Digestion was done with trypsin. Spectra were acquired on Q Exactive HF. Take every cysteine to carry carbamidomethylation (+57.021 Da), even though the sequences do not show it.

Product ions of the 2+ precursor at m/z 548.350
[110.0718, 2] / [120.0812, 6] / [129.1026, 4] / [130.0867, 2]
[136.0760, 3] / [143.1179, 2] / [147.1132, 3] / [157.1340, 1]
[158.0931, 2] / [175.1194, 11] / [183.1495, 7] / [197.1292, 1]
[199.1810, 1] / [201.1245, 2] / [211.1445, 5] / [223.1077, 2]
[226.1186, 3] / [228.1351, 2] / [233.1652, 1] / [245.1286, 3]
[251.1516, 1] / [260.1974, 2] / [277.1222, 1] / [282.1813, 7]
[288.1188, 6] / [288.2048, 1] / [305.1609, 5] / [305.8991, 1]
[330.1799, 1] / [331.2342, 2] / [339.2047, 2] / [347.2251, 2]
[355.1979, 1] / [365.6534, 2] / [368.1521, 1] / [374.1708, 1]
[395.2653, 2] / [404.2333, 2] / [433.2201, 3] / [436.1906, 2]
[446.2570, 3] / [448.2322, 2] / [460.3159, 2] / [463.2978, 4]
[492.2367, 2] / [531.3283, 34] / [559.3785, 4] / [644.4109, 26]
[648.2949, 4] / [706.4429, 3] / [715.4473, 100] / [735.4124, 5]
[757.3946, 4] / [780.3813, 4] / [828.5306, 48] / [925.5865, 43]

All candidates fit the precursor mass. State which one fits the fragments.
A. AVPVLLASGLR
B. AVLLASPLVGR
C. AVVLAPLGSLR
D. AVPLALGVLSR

D - AVPLALGVLSR. b and y ions matched in the spectrum: 5 for A, 3 for B, 4 for C and 7 for D.

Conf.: 99%
Ions assigned: a2 (143.1179); y1-NH3 (158.0931); y1 (175.1194); internal-PL-CO (183.1495); internal-VP (197.1292); internal-LS (201.1245); internal-PL (211.1445); y2-NH3 (245.1286); internal-PLA (282.1813); internal-PLAL (395.2653); y9 2+ (463.2978); y5 (531.3283); y6 (644.4109); y7 (715.4473); y8 (828.5306); y9 (925.5865)